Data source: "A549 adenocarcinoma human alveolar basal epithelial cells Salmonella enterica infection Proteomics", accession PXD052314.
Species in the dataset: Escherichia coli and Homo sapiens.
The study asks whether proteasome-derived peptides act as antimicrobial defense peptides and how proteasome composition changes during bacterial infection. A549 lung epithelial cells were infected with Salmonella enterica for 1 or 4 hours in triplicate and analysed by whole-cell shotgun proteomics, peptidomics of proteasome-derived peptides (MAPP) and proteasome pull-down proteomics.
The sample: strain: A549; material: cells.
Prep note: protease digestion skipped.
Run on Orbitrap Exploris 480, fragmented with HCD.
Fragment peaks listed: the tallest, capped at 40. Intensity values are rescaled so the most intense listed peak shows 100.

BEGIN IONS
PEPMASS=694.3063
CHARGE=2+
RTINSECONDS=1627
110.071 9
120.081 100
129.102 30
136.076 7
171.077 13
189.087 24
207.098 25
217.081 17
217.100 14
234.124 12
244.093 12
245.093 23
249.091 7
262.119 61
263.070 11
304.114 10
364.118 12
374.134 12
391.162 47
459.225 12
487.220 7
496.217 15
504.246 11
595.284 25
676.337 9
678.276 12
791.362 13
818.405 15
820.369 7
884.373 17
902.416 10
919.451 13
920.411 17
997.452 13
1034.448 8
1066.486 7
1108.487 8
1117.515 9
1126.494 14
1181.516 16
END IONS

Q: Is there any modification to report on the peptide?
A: Yes, as follows: oxidation on M9.

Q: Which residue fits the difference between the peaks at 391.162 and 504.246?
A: Between the peaks lies a gap of 113.084, matching leucine or isoleucine (L/I), for which the residue mass is 113.084.

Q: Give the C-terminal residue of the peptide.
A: Serine (S).

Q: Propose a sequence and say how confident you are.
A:
#1 FNELKGETM(ox)DTS (high)

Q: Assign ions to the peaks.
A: y2 at 207.10, y8 at 884.37, y9 at 997.45, y10 at 1126.49, b2 at 262.12, b3 at 391.16, b4 at 504.25, b7 at 818.41, b8 at 919.45, b9 at 1066.49, b10 at 1181.52, y2-H2O at 189.09, y3-H2O at 304.11, y8-CH4SO at 820.37, y10-H2O at 1108.49, b2-NH3 at 245.09, b3-NH3 at 374.13, b4-NH3 at 487.22, b10-CH4SO at 1117.52, a2 at 234.12, DT internal at 217.08, NE internal at 244.09, TM(ox) internal at 249.09, M(ox)D internal at 263.07, TM(ox)D internal at 364.12, imm. F at 120.08

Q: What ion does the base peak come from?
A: The m/z 120.081 peak is imm. F, meaning the immonium ion of phenylalanine.

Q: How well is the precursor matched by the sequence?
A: Since the calculated m/z is 694.3059, the error works out to +0.5 ppm.

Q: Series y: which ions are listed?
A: y2, y8, y9 and y10.